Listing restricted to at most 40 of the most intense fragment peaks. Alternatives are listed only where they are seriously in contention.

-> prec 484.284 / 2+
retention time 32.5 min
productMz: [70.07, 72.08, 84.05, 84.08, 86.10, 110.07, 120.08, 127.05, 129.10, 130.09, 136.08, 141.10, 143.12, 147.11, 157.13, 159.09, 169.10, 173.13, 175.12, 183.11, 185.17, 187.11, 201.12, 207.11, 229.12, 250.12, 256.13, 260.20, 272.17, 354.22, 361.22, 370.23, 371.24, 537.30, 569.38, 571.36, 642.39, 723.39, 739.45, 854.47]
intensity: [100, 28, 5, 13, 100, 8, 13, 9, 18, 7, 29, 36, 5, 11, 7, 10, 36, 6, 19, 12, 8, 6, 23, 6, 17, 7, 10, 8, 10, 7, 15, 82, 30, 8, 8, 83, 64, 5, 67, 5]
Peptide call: IDPASLPVR
Probability: 0.99
Modified residues: none | Elemental formula: C43H74N12O13 | Calculated mass: 966.5498 Da | Backbone bonds with an ion: 6 of 8
Ion assignments: 70.07 [imm(P)], 72.08 [imm(V)], 86.10 [imm(L/I)], 141.10 [internal-PA-CO], 169.10 [internal-PA], 175.12 [y1], 201.12 [a2], 229.12 [b2], 256.13 [internal-PAS], 354.22 [y3-NH3], 361.22 [y7-H2O(2+)], 370.23 [y7(2+)], 371.24 [y3], 571.36 [y5], 642.39 [y6], 739.45 [y7], 854.47 [y8]

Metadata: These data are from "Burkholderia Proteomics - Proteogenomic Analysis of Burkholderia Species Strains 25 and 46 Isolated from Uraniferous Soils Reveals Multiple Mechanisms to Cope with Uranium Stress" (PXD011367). The sample was obtained from Burkholderia sp. H5.7(2011). Sample conditions: strain: SRS-46; genome: SAMN08567954; material: cells; treatment: untreated (no uranium); dose: 0 µM uranium; time: 1 day; medium: 4 M medium with 0.04% yeast extract. Proteolysis was carried out with trypsin. Tandem mass spectra were obtained on Q Exactive.